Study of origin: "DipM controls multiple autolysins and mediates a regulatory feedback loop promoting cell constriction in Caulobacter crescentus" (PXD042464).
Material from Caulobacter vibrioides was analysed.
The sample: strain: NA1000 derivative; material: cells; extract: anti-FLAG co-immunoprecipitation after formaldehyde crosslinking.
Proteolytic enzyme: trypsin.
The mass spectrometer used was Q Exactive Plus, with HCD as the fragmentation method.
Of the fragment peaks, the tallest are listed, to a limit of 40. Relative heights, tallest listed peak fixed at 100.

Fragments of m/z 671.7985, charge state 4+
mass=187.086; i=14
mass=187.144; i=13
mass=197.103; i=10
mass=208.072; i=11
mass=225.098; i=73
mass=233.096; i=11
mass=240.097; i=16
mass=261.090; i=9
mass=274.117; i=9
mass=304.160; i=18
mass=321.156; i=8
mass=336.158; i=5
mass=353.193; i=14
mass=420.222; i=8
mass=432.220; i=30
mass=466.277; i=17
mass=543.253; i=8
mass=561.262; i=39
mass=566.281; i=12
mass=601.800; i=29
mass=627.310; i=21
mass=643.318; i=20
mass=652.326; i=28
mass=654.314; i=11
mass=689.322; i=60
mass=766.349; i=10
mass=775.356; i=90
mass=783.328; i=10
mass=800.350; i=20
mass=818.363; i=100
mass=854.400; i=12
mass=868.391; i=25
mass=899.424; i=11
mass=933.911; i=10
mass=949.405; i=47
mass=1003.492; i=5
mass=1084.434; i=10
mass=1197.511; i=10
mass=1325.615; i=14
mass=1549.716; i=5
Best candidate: SHKIGEVHDGAATMDWMEQEQER
How sure: firm, 99%
Modifications: none
Theoretical neutral mass: 2683.1755 Da
Precursor mass error: -3.9 ppm
Matched intensity: 80%
Bond coverage: 14 of 22
From protein: Elongation factor G (fusA, B8H414)
Position in protein: 37-59
Matched peaks:
| m/z | ion |
|---|---|
| 304.160 | y(2) |
| 432.220 | y(3) |
| 561.262 | y(4) |
| 689.322 | y(5) |
| 818.363 | y(6) |
| 949.405 | y(7) |
| 225.098 | b(2) |
| 353.193 | b(3) |
| 466.277 | b(4) |
| 1003.492 | b(9) |
| 566.281 | b(11) 2+ |
| 601.800 | b(12) 2+ |
| 652.326 | b(13) 2+ |
| 1549.716 | b(15) |
| 775.356 | b(15) 2+ |
| 868.391 | b(16) 2+ |
| 933.911 | b(17) 2+ |
| 543.253 | y(4)-H2O |
| 336.158 | y(5)-H2O 2+ |
| 800.350 | y(6)-H2O |
| 643.318 | b(13)-H2O 2+ |
| 766.349 | b(15)-H2O 2+ |
| 197.103 | a(2) |
| 233.096 | internal TM |
| 261.090 | internal ME |